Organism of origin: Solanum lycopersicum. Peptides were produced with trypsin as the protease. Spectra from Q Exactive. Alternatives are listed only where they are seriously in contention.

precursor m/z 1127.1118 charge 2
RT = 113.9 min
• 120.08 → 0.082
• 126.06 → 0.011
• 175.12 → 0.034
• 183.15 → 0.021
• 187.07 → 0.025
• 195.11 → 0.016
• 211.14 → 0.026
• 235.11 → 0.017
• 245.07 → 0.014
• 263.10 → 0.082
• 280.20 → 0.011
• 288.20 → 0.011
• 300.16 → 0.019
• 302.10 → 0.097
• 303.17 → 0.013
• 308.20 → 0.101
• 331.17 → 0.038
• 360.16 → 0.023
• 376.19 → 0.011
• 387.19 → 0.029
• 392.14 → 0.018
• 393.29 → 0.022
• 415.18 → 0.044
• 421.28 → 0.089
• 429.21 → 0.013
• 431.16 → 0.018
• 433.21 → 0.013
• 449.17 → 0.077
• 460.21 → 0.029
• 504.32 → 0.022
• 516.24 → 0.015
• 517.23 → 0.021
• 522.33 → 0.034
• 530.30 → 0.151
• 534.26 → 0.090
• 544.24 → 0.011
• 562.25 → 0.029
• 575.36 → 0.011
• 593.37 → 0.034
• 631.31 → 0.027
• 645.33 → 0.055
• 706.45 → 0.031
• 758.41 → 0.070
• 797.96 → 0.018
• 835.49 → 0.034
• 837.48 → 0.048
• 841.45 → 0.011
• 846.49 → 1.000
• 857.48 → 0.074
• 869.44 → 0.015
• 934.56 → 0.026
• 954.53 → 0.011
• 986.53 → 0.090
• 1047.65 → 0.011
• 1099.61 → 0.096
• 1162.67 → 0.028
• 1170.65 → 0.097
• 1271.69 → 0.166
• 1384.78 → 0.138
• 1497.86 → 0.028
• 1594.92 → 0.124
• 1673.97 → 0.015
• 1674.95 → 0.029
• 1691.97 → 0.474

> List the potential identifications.
FDEGLPPILTALEVLDNQIR
Confidence: 99%

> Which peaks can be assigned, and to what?
120.08: imm. F | 175.12: y1+ | 183.15: internal LP-CO | 187.07: internal EG | 195.11: internal PP | 211.14: internal LP | 235.11: a2+ | 245.07: internal DE | 263.10: b2+ | 288.20: y2+ | 300.16: internal EGL | 302.10: internal DEG | 308.20: internal LPP | 392.14: b3+ | 415.18: internal DEGL | 421.28: internal LPPI | 431.16: b4-H2O+ | 449.17: b4+ | 522.33: internal PPILT | 530.30: y4+ | 534.26: a5+ | 544.24: b5-H2O+ | 562.25: b5+ | 593.37: internal PPILTA | 645.33: y5+ | 758.41: y6+ | 797.96: y14++ | 837.48: y15-H2O++ | 841.45: a8+ | 846.49: y15++ | 857.48: y7+ | 869.44: b8+ | 986.53: y8+ | 1099.61: y9+ | 1170.65: y10+ | 1271.69: y11+ | 1384.78: y12+ | 1497.86: y13+ | 1594.92: y14+ | 1673.97: y15-H2O+ | 1674.95: y15-NH3+ | 1691.97: y15+

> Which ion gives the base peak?
The ion at m/z 846.49 is y15++, corresponding to the last 15 residues (PPILTALEVLDNQIR), charge 2+.

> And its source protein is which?
ATP synthase subunit beta (LOC101261919, A0A3Q7GD18), residues 101 to 120.

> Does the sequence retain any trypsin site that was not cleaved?
Count: 0.

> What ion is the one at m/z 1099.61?
The peak at m/z 1099.61 belongs to y9+, i.e. the last 9 residues (LEVLDNQIR), charge 1+.